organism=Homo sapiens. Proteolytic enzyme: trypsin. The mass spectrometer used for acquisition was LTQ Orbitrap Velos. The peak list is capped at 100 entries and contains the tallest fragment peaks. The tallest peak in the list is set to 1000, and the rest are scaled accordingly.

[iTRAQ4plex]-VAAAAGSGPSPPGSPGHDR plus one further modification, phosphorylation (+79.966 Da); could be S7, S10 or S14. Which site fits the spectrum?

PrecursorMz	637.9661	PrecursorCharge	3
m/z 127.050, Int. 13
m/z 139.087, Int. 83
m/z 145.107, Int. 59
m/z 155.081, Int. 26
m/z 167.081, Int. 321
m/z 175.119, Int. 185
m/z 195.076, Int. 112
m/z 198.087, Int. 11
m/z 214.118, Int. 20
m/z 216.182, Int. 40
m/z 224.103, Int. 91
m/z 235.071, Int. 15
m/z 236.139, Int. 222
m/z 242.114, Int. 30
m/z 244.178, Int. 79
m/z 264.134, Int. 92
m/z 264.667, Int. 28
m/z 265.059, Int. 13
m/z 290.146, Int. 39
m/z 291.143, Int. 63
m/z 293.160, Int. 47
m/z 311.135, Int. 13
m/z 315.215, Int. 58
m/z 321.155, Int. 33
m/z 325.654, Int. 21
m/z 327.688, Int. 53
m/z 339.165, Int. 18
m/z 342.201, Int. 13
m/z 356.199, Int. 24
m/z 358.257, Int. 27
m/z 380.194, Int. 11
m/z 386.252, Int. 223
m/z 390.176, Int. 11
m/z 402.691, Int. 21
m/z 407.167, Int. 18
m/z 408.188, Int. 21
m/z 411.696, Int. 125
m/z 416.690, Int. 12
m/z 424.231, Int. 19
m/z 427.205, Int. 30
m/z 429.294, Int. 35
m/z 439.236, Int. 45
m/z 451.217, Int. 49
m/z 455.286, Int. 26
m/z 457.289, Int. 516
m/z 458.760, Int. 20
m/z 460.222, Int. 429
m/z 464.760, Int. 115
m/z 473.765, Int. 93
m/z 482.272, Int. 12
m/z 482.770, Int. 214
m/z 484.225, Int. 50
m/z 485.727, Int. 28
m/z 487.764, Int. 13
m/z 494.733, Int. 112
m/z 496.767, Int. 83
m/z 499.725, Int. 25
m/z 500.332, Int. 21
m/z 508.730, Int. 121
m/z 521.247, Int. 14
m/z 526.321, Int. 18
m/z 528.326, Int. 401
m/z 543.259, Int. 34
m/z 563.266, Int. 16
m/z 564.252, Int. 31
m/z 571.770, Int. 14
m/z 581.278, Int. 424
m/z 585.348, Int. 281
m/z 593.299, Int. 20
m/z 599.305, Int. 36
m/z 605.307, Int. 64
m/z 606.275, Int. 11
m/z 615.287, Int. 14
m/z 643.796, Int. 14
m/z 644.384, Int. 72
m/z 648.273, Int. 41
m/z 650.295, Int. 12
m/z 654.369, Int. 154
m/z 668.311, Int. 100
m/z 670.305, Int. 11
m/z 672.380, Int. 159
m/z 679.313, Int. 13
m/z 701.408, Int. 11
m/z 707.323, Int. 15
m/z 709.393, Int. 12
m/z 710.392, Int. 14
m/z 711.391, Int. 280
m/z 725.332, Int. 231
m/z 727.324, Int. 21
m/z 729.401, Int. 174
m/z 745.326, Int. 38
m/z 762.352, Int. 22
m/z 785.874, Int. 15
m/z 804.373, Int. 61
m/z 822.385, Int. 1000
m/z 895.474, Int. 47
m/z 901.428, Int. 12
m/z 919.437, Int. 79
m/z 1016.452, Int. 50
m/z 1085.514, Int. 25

Assigned site S10: [iTRAQ4plex]-VAAAAGSGPS[Phospho]PPGSPGHDR. Ion evidence (b7 at 672.380 and b8 at 729.401) fits S10, not S7. Modification at S10 explains y9++ at 460.222, y7 at 725.332 and y8 at 822.385; modification at S14 does not.

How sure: 99%
What each peak is: cleaved tag at 145.107 | internal GP at 155.081 | y1 at 175.119 | internal AAA at 214.118 | a1 at 216.182 | internal SGP-H2O at 224.103 | internal SGP at 242.114 | b1 at 244.178 | internal PS[Phospho] at 265.059 | y2 at 290.146 | y5++ at 291.143 | b2 at 315.215 | y6-H2O++ at 325.654 | internal PPGS at 339.165 | a3 at 358.257 | b3 at 386.252 | y8-H2O++ at 402.691 | internal PGHD at 407.167 | y8++ at 411.696 | y3 at 427.205 | a4 at 429.294 | y9-H2O++ at 451.217 | b4 at 457.289 | y9++ at 460.222 | y4 at 484.225 | y10-H3PO4++ at 494.733 | a5 at 500.332 | b5 at 528.326 | y11-H3PO4++ at 543.259 | y5-H2O at 563.266 | y5-NH3 at 564.252 | y12-H3PO4++ at 571.770 | y5 at 581.278 | b6 at 585.348 | parent-H3PO4+++ at 605.307 | y13-H3PO4++ at 615.287 | y14-H3PO4++ at 643.796 | a7 at 644.384 | y6-H2O at 650.295 | b7-H2O at 654.369 | y6 at 668.311 | b7 at 672.380 | y15-H3PO4++ at 679.313 | a8 at 701.408 | y7-H2O at 707.323 | b8-H2O at 711.391 | y7 at 725.332 | b8 at 729.401 | y18-H3PO4++ at 785.874 | y8-H2O at 804.373 | y8 at 822.385 | b10-H3PO4 at 895.474 | y9-H2O at 901.428 | y9 at 919.437 | y11-H3PO4 at 1085.514